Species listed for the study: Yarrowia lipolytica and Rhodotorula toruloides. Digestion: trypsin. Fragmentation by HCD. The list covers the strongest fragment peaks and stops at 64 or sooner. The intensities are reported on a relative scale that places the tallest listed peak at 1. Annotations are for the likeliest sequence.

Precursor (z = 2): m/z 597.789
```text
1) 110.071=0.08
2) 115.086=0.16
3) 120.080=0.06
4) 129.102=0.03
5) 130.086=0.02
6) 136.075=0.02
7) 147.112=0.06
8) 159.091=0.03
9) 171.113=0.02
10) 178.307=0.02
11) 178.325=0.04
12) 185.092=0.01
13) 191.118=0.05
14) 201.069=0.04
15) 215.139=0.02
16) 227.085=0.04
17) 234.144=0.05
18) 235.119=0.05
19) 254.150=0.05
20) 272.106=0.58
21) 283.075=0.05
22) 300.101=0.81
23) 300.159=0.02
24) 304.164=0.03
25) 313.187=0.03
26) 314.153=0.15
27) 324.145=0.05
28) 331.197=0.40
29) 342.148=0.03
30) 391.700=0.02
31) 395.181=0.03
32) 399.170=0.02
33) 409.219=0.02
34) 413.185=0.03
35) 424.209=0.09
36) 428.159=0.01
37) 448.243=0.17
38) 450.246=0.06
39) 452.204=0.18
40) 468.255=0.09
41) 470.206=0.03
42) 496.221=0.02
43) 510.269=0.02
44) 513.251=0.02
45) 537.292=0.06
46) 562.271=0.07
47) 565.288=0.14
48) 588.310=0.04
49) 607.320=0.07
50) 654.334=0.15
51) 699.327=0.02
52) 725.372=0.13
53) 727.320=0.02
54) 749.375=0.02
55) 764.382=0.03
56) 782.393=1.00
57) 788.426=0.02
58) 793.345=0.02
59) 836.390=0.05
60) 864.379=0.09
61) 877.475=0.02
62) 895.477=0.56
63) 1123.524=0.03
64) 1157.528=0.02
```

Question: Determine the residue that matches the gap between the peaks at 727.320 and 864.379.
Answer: The gap is 137.059, which matches histidine (H), residue mass 137.059.

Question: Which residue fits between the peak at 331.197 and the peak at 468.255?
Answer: Difference 137.058, in line with histidine (H) (residue mass 137.059).

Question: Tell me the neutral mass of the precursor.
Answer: (m/z − 1.00728) × 2 = 1193.563 Da.

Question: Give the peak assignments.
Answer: 147.112 y1 +K, 234.144 y2 +S, 331.197 y3 +P, 468.255 y4 +H, 654.334 y5 +W, 725.372 y6 +A, 782.393 y7 +G, 391.700 y7^2+, 895.477 y8 +I, 448.243 y8^2+, 1123.524 y9 +C(nem), 562.271 y9^2+, 300.101 b2 +AC(nem), 413.185 b3 +I, 470.206 b4 +G, 727.320 b6 +AW, 864.379 b7 +H, 129.102 y1-18, 130.086 y1-17, 313.187 y3-18, 450.246 y4-18, 764.382 y7-18, 877.475 y8-18, 272.106 a2, 699.327 a6, 836.390 a7, 171.113 int IG, 185.092 int PS, 235.119 int HP, 314.153 int C(nem)I-28, 324.145 int WH, 342.148 int C(nem)I, 395.181 int AWH, 399.170 int C(nem)IG, 452.204 int GAWH, 110.071 imm. H, 159.091 imm. W

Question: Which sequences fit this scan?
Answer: AC(nem)IGAWHPSK
Posterior probability: 0.99

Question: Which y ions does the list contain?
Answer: y1, y2, y3, y4, y5, y6, y7, y8 and y9.

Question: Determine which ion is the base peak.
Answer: m/z 782.393 represents y7, namely the last 7 residues (GAWHPSK), charge 1+.

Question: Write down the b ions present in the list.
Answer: b2, b3, b4, b6 and b7.